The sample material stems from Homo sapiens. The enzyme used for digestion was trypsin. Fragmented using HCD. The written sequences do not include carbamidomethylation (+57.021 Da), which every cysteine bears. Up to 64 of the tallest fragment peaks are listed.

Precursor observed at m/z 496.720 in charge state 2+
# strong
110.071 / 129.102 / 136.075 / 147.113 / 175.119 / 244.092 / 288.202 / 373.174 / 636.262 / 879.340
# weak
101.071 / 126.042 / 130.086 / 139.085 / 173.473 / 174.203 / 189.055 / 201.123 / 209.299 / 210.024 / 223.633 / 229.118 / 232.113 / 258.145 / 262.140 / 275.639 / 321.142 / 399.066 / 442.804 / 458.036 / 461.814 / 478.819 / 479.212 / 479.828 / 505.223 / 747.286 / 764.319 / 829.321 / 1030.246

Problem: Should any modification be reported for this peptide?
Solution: Yes. To report: deamidation on N2.

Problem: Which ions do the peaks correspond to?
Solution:
- 101.071: Imm-Q
- 129.102: y(1)-H2O
- 130.086: y(1)-NH3
- 147.113: y(1)
- 201.123: a(2)
- 229.118: b(2)
- 262.140: y(2)
- 373.174: y(3)-NH3
- 505.223: y(4)
- 636.262: y(5)
- 747.286: y(6)-NH3
- 764.319: y(6)
- 879.340: y(7)

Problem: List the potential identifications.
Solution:
* LN[Deamidated]QMDQDK (99%)

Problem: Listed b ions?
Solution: b2.